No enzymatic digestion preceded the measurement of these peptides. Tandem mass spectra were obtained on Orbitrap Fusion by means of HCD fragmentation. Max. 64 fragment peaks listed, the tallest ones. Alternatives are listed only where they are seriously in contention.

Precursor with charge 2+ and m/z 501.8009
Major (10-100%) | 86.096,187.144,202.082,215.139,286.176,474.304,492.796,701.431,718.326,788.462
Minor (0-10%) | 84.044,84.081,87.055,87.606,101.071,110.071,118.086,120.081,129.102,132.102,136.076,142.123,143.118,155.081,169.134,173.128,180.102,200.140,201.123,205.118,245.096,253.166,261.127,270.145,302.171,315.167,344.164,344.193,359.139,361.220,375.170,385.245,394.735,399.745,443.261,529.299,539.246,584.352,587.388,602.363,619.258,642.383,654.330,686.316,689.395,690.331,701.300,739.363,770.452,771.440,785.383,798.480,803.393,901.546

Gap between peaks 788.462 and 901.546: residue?
With a residue mass of 113.084, leucine or isoleucine (L/I) matches the gap of 113.084.

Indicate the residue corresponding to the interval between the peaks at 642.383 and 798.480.
Gap 156.097: arginine (R), residue mass 156.101.

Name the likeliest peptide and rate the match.
TLSNLLRSV
Confidence in the match: 99%
Runners-up: none

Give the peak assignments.
- 86.096: imm(L/I)
- 87.055: imm(N)
- 118.086: y1
- 173.128: int. LS-28
- 187.144: a2
- 201.123: int. LS
- 202.082: int. SN
- 205.118: y2
- 215.139: b2
- 302.171: b3
- 315.167: int. LSN
- 344.193: y3-17
- 361.220: y3
- 394.735: y7^2
- 399.745: b7^2
- 443.261: b8^2
- 474.304: y4
- 492.796: precursor-18^2
- 529.299: b5
- 587.388: y5
- 642.383: b6
- 701.431: y6
- 770.452: y7-18
- 771.440: y7-17
- 788.462: y7
- 798.480: b7
- 901.546: y8

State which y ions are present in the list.
y1, y2, y3, y4, y5, y6, y7 and y8.

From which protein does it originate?
DNA ligase 1 (LIG1, P18858), residues 311 to 319.